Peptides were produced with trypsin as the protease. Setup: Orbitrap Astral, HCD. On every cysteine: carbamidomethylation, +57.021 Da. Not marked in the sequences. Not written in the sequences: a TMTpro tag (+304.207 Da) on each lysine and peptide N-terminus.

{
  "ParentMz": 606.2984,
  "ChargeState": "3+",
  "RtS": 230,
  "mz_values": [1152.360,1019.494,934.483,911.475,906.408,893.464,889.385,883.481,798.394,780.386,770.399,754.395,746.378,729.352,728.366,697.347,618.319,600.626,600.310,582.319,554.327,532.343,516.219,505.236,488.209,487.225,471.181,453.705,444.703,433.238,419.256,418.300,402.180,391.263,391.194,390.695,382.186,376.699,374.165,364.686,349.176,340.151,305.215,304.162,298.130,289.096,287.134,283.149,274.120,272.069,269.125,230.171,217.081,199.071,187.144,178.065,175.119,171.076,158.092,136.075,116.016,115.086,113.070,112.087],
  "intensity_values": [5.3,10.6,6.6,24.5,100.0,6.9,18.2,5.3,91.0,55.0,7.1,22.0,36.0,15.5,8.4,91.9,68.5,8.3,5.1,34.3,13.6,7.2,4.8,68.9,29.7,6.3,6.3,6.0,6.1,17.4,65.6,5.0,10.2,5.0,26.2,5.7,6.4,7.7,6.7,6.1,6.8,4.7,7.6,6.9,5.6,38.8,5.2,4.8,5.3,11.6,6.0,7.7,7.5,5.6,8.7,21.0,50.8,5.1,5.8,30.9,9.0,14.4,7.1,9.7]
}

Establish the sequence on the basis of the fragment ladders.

Neutral precursor mass: 1815.873 Da, from m/z 606.2984 at charge 3+.

y-ion ladder, read starting at the C-terminus, from H2O plus a proton (19.018):
y1 175.119: +156.101 = R
y2 304.162: +129.043 = E
y3 391.194: +87.032 = S
y4 505.236: +114.042 = N
y5 618.319: +113.083 = L/I
y6 746.378: +128.059 = Q
y7 906.408: +160.030 = C(+57.02)
y8 1019.494: +113.086 = L/I
Last y ion to MH+: 797.39 = a gap, not read here

The b ions, taken from the N-terminus, build up from a proton (1.007):
b1 419.256: +418.249 = N with the terminal +304.21
b2 582.319: +163.063 = Y
b3 697.347: +115.028 = D
b4 798.394: +101.047 = T
b5 911.475: +113.081 = L/I

The peptide that matches is NYDTICQINSER, with a calculated mass of 1815.875 Da. Note that the steps do not separate L from I.

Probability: 99%
Fragment matches: 175.119 y1 | 304.162 y2 | 391.194 y3 | 505.236 y4 | 618.319 y5 | 746.378 y6 | 906.408 y7 | 453.705 y7(2+) | 1019.494 y8 | 419.256 b1 | 582.319 b2 | 697.347 b3 | 798.394 b4 | 911.475 b5 | 158.092 y1-NH3 | 287.134 y2-NH3 | 374.165 y3-NH3 | 487.225 y4-H2O | 488.209 y4-NH3 | 600.310 y5-H2O | 728.366 y6-H2O | 729.352 y6-NH3 | 364.686 y6-H2O(2+) | 889.385 y7-NH3 | 444.703 y7-H2O(2+) | 780.386 b4-H2O | 893.464 b5-H2O | 391.263 a1 | 554.327 a2 | 770.399 a4 | 883.481 a5 | 600.626 precursor-NH3(3+) | 199.071 int DT-H2O | 217.081 int DT | 274.120 int IC | 289.096 int CQ | 402.180 int ICQ | 516.219 int CQIN | 112.087 R-NH3 immonium | 136.075 Y immonium | 305.215 whole tag